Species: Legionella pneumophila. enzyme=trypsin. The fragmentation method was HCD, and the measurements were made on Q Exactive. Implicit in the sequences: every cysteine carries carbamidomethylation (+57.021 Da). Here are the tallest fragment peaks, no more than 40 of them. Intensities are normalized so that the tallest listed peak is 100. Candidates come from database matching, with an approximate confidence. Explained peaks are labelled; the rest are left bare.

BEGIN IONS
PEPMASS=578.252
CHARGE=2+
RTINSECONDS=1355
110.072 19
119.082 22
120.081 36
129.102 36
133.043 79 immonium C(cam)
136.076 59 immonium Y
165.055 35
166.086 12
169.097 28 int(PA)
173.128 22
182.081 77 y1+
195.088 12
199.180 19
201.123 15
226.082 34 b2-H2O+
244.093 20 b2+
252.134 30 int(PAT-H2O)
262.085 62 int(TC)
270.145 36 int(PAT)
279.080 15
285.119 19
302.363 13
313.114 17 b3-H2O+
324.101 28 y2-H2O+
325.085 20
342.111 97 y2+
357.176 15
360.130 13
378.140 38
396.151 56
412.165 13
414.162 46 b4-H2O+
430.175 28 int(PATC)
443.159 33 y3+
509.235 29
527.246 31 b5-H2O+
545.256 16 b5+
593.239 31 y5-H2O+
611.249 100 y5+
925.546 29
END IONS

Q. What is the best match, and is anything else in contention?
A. ENSTLPATCY, 0.99

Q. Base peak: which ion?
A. Identity of m/z 611.249: y5+ - the last 5 residues (PATCY), charge 1+.

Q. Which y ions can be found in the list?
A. y1, y2, y3 and y5.

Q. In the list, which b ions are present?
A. b2 and b5.

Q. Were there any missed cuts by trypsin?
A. Missed cleavages: none.